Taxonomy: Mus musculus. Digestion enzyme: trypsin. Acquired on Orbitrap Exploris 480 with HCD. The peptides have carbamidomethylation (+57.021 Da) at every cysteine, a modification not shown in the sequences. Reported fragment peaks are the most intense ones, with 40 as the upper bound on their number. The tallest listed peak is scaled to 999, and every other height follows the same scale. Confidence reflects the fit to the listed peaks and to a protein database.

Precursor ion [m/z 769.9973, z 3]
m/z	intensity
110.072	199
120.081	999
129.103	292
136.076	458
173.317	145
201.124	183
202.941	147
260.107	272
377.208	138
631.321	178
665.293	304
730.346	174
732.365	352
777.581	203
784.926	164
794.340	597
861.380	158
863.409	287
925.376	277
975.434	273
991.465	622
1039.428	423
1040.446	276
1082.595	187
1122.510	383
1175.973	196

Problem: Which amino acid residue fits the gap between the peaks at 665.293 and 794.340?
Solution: The match is glutamate (E): gap 129.047, residue mass 129.043.

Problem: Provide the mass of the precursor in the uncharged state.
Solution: 2306.970 Da, found by subtracting 1.00728 from the m/z and multiplying the difference by 3.

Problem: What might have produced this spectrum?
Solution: KMEELTMQMFNMEDDM[Oxidation]LR - high

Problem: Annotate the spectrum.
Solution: imm F 120.08 | b8 991.47 | y6 794.34 | y8 1039.43 | b9 1122.51 | b6 732.37 | y5 665.29 | b7 863.41 | y7 925.38 | y8-64 975.43 | int MQ 260.11 | b5 631.32 | y6-64 730.35 | y7-64 861.38

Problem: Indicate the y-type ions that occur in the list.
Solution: y5, y6, y7 and y8.

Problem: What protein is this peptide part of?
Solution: Inhibitor of nuclear factor kappa-B kinase-interacting protein (Ikbip, Q9DBZ1), residues 293 to 310.

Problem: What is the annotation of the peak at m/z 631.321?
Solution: The ion b5 accounts for m/z 631.321: the first 5 residues (KMEEL), charge 1+.